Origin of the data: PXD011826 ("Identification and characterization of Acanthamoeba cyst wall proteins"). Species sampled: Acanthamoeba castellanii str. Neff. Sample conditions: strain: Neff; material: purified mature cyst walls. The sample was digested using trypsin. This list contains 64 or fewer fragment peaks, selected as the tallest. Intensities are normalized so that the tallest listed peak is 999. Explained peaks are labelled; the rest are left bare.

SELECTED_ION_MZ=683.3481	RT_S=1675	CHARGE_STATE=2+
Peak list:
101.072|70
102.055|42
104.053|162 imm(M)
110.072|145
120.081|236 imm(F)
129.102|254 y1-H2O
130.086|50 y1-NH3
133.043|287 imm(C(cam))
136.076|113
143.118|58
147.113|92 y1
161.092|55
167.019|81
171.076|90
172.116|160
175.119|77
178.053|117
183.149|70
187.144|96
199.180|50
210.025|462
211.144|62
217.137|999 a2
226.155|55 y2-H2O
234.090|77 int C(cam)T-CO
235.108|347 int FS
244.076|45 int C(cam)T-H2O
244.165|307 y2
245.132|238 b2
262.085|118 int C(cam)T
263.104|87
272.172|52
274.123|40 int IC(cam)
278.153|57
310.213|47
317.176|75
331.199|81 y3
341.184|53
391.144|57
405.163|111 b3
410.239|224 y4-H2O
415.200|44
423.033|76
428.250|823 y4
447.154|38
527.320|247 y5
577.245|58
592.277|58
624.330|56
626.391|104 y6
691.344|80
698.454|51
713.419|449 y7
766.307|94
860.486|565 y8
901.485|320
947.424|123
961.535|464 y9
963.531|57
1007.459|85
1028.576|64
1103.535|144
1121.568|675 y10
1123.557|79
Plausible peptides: {"MIC(cam)TFSVVPSPK": "99%"}
Modified residues: carbamidomethylation on C3 | Calculated monoisotopic mass: 1364.6832 Da | Bond coverage: 10 of 11 | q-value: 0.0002 | Protein's organism: Acanthamoeba castellanii | Neutral mass: 1364.682 Da | Order taken from the database: M1-I2